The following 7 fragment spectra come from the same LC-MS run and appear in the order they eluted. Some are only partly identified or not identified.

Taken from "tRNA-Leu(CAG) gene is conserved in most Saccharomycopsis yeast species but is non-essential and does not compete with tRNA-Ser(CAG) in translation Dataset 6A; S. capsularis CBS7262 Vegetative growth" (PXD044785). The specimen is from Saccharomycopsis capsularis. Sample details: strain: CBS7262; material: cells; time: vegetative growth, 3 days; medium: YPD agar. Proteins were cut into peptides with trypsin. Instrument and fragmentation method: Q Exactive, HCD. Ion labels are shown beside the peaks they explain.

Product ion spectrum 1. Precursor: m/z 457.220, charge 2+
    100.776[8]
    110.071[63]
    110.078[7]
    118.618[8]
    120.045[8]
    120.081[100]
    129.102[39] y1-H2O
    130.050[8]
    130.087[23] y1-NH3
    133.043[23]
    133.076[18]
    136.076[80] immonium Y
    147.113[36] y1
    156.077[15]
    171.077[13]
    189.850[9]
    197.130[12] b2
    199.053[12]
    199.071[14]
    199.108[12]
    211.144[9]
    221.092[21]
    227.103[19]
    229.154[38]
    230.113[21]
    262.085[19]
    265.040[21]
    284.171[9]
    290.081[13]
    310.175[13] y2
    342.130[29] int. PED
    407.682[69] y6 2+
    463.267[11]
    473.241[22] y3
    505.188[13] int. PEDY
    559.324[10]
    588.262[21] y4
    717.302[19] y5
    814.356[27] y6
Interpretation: VPEDYYK
Chance of being right: 98%
Matched intensity: 44%
Protein match: 26S proteasome regulatory subunit RPN1 (DASC09_015400, A0AAV5QI99)
Measured neutral mass: 912.425 Da
Order not shown by the fragments: none

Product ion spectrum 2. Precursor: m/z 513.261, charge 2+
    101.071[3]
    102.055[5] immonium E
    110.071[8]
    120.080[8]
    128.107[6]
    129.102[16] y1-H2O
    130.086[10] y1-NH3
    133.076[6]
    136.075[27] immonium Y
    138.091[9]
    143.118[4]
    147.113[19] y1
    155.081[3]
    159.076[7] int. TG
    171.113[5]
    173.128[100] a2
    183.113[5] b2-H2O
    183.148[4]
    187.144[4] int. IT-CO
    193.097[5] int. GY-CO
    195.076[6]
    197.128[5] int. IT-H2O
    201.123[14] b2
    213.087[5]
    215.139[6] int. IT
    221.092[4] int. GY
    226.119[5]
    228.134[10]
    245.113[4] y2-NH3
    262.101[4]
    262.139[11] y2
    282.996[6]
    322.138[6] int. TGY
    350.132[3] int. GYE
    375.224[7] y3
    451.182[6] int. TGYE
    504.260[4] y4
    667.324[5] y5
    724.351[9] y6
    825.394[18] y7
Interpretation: SITGYELDK
Chance of being right: 99%
Matched intensity: 76%
Protein match: GPI-anchor transamidase subunit (DASC09_020430, A0AAV5QIX4)
Measured neutral mass: 1024.507 Da
Order not shown by the fragments: S1-I2

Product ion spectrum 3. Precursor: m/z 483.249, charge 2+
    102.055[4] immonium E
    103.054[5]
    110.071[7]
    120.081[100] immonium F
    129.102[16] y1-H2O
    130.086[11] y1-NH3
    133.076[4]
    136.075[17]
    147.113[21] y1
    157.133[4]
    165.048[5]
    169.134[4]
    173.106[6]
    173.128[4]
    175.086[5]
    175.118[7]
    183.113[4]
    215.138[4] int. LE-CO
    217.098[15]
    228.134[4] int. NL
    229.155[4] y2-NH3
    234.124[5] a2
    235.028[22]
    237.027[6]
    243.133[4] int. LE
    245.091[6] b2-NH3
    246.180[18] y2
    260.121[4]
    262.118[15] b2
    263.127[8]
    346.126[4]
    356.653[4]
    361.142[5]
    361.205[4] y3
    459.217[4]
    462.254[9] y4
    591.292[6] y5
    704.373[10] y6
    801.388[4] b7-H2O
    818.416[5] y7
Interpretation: FNLETDVK
Chance of being right: 99%
Matched intensity: 64%
Protein match: M-AAA protease subunit (DASC09_030380, A0AAV5QNH4)
Measured neutral mass: 964.483 Da
Order not shown by the fragments: none

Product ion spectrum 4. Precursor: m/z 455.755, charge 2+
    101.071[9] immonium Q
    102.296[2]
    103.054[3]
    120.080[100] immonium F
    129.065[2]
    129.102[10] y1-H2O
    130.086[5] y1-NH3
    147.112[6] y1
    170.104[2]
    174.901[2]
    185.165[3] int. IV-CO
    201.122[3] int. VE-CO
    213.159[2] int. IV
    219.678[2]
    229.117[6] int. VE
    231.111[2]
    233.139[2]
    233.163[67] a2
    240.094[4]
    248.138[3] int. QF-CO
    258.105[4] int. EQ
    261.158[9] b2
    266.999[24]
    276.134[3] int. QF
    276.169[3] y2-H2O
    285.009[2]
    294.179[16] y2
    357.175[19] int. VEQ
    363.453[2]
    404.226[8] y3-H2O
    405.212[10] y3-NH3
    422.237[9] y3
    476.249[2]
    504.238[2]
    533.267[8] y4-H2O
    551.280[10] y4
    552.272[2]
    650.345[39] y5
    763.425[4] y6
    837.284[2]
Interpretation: FIVEQFK
Chance of being right: 98%
Matched intensity: 86%
Protein match: Hsp70 family ATPase (DASC09_040250, A0AAV5QP65)
Measured neutral mass: 909.495 Da
Order not shown by the fragments: none

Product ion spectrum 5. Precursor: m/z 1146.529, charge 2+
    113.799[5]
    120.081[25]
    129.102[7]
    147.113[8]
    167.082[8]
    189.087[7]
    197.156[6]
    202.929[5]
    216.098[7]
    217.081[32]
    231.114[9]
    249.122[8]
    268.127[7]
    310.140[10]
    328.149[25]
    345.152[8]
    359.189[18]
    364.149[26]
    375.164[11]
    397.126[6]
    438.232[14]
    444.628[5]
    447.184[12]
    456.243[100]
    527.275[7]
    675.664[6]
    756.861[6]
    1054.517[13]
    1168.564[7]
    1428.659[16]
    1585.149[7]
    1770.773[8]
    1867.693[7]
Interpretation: not identified
Measured neutral mass: 2291.043 Da

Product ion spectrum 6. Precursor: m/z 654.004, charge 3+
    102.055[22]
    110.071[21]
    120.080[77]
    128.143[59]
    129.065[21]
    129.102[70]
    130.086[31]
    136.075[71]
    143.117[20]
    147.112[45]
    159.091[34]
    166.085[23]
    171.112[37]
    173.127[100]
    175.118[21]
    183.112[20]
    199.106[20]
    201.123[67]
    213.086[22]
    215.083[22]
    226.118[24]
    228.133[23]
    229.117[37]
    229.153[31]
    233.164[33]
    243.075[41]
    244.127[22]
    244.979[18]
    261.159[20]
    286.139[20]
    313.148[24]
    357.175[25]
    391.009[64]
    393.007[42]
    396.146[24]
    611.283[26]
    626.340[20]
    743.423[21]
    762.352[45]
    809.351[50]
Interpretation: no confident match
Measured neutral mass: 1958.990 Da

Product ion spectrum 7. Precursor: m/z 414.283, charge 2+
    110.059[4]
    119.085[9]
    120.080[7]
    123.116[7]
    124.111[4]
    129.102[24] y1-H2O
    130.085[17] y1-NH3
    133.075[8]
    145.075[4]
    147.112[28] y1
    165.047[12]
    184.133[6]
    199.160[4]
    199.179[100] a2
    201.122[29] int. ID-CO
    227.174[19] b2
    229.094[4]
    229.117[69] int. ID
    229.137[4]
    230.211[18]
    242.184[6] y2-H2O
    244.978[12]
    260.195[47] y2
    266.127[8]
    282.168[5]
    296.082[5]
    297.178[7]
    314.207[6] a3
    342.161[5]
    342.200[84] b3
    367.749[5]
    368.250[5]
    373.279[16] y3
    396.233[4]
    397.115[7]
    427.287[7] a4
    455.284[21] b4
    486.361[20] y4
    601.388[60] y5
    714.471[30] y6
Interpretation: LIDIIIK
Chance of being right: 30%
Close rivals: ILDIIIK (confidence 30%); LIDLLIK (confidence 30%); IIEVLIK (confidence 5%)
Measured neutral mass: 826.551 Da